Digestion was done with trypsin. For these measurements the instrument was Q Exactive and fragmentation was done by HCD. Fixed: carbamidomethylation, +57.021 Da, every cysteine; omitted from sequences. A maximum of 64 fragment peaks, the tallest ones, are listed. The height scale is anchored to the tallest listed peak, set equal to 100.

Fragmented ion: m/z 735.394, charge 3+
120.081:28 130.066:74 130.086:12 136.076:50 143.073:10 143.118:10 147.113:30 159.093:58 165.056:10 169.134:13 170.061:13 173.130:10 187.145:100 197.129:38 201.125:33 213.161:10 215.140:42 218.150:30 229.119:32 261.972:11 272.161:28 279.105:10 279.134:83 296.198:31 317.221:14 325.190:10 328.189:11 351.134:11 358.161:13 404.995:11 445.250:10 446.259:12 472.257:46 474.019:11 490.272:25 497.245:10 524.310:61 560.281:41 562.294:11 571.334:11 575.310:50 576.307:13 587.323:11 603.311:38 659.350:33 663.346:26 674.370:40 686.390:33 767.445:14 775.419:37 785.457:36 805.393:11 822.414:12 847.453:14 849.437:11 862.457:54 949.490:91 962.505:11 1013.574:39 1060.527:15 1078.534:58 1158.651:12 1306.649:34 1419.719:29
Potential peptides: {"TLGAFPVVIDLESSTVEEVAK": 0.99}
Modifications: none | Monoisotopic mass: 2203.1624 Da | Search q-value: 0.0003 | Measured neutral mass: 2203.160 Da | Residues whose order the peaks leave open: T1-L2, A4-F5
Fragment assignments:
- 120.081: immonium F
- 130.086: y1-NH3
- 147.113: y1
- 187.145: a2
- 197.129: b2-H2O
- 201.125: y2-NH3
- 213.161: int. VI
- 215.140: b2
- 218.150: y2
- 229.119: int. ID
- 272.161: b3
- 296.198: int. PVV
- 317.221: y3
- 325.190: b4-H2O
- 328.189: int. VID
- 358.161: int. DLE
- 446.259: y4
- 472.257: b5-H2O
- 490.272: b5
- 524.310: int. PVVID
- 575.310: y5
- 587.323: b6
- 674.370: y6
- 686.390: b7
- 767.445: b8-H2O
- 775.419: y7
- 785.457: b8
- 849.437: y16-NH3++
- 862.457: y8
- 949.490: y9
- 1013.574: b10
- 1060.527: y10-H2O
- 1078.534: y10
- 1306.649: y12
- 1419.719: y13